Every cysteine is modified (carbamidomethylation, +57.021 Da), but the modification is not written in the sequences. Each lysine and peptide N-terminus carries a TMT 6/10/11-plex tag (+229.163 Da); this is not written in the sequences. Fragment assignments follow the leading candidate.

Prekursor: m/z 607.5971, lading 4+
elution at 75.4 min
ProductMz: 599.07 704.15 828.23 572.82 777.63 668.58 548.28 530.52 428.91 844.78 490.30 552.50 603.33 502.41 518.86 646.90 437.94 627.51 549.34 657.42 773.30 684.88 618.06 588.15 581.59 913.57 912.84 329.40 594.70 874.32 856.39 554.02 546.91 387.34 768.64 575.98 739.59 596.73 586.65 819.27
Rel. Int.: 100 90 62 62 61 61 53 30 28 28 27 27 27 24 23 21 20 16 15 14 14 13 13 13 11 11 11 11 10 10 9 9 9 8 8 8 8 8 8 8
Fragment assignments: 704.15 is y10^2, 828.23 is y12^2, 777.63 is y11^2, 668.58 is y9^2, 548.28 is b3, 844.78 is b13^2, 490.30 is y2, 552.50 is y12^3, 603.33 is y3, 518.86 is y11^3, 646.90 is b15^3, 627.51 is y14^3 or b4-H2O, 549.34 is b3 13C, 773.30 is b5, 684.88 is b16^3, 618.06 is y8^2, 912.84 is b14^2, 874.32 is b6, 856.39 is b6-H2O, 554.02 is y7^2, 546.91 is b8^2, 739.59 is b11^2
Ranking:
  GNFPQTFATQRPLHINK (prob. 99%)
Modifications: only the fixed ones
Chemical formula: C105[13C]8H177N29[15N]2O28
Calculated mass: 2426.3588 Da
Share of listed intensity explained: 61%
Protein: Voltage-dependent L-type calcium channel subunit alpha-1C (Cacna1c, Q01815)
Species: Mus musculus
Precursor neutral mass: 2426.359 Da
Residues the ladder does not order: G1-F3, P4-Q5, P12-L13

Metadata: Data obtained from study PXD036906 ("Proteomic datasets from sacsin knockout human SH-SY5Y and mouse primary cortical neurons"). Sample species: Mus musculus. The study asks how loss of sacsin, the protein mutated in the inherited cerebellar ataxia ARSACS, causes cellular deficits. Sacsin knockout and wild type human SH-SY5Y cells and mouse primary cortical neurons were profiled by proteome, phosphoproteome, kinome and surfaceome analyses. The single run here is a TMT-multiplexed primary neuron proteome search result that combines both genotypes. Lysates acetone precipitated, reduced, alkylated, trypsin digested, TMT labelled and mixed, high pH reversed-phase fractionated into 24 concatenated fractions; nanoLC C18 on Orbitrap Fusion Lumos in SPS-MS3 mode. Proteins were digested with trypsin. The peptide ions were fragmented by CID. Expect fragment mass errors of up to 0.5 m/z.